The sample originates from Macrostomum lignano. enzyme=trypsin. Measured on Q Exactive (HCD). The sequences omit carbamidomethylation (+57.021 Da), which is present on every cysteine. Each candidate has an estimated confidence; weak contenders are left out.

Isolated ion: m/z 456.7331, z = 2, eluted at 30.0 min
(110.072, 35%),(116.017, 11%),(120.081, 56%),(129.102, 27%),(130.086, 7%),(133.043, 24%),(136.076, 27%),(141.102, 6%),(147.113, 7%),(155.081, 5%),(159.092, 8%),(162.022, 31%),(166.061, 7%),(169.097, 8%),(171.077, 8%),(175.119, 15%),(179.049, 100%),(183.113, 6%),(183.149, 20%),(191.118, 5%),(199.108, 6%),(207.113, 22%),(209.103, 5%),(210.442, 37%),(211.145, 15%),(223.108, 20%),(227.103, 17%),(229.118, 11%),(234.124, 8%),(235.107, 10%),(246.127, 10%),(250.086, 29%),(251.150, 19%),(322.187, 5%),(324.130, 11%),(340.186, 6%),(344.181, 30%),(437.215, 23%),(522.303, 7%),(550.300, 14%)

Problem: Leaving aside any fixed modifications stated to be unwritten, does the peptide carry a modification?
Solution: No reportable modification.

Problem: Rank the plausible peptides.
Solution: IHADLIAC
Probability correct: 0.99
Close rivals: nothing close

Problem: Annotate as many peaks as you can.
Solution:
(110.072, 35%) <immonium H>,(116.017, 11%) <?>,(120.081, 56%) <?>,(129.102, 27%) <?>,(130.086, 7%) <?>,(133.043, 24%) <immonium C(cam)>,(136.076, 27%) <?>,(141.102, 6%) <?>,(147.113, 7%) <?>,(155.081, 5%) <?>,(159.092, 8%) <?>,(162.022, 31%) <?>,(166.061, 7%) <?>,(169.097, 8%) <?>,(171.077, 8%) <?>,(175.119, 15%) <?>,(179.049, 100%) <y1>,(183.113, 6%) <?>,(183.149, 20%) <?>,(191.118, 5%) <?>,(199.108, 6%) <?>,(207.113, 22%) <?>,(209.103, 5%) <?>,(210.442, 37%) <?>,(211.145, 15%) <?>,(223.108, 20%) <?>,(227.103, 17%) <?>,(229.118, 11%) <?>,(234.124, 8%) <?>,(235.107, 10%) <?>,(246.127, 10%) <?>,(250.086, 29%) <y2>,(251.150, 19%) <b2>,(322.187, 5%) <b3>,(324.130, 11%) <int. HAD>,(340.186, 6%) <?>,(344.181, 30%) <?>,(437.215, 23%) <b4>,(522.303, 7%) <a5>,(550.300, 14%) <b5>

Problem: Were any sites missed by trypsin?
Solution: The peptide contains none.

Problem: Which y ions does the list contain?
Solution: y1 and y2.